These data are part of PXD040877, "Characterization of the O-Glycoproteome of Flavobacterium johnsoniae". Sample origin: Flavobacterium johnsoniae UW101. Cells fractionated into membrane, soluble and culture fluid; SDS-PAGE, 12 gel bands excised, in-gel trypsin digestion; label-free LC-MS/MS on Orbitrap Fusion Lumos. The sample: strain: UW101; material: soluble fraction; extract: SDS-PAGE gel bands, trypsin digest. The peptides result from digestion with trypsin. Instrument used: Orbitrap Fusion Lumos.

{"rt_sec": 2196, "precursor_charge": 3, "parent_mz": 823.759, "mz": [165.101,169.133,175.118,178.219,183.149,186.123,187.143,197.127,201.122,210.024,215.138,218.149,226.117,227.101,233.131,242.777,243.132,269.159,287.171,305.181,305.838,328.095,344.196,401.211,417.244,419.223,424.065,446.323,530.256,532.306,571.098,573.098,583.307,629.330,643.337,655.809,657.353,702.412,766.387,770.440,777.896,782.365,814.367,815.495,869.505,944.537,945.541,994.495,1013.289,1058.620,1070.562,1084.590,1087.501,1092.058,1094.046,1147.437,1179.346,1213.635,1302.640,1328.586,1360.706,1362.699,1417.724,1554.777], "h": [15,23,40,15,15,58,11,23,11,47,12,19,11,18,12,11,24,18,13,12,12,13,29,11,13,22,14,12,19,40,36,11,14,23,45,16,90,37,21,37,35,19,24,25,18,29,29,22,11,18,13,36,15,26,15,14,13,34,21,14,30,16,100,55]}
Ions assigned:
  175.12 y1
  269.16 b3-H2O
  287.17 b3
  344.20 internal PVF
  417.24 y3
  530.26 internal PVFEG
  629.33 internal PVFEGV
  657.35 y5
  770.44 y6
  777.90 y13++
  869.51 y7
  1084.59 y9
  1092.06 y19++
  1213.64 y10
  1360.71 y11
  1417.72 y12
  1554.78 y13
Candidate sequences:
1) TGKPVFEGVHGFENTVIPE[+14.0157]LER: 0.80
2) TGKPVFEGVHGFENTVIPELE[+14.0157]R: 0.05
Organism: Flavobacterium johnsoniae | Observed mass: 2468.255 Da